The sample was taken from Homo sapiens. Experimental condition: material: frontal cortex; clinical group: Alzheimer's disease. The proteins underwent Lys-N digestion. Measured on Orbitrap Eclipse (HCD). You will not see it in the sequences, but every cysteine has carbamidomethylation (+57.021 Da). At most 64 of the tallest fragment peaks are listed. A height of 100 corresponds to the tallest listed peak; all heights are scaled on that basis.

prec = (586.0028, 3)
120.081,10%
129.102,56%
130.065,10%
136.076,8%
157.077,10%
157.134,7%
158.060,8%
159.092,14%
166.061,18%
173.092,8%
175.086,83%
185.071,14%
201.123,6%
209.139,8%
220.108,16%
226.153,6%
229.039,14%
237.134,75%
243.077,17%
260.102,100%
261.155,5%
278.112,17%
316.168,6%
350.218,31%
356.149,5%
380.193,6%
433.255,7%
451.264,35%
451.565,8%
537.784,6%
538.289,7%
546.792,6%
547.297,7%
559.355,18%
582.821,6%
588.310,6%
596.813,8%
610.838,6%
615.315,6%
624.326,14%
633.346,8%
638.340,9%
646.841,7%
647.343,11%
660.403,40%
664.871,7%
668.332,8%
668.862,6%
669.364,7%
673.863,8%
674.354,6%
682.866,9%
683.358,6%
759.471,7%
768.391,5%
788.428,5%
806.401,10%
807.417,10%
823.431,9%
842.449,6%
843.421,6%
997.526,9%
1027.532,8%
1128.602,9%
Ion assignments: 559.355 y5, 660.403 y6, 759.471 y7, 997.526 b9, 638.340 b6-NH3, 669.364 b13-H2O^2
Proposed sequence: KTPVTQVNEVTGTLRI
Assignment confidence: 60%
Other contenders: none of these - 40%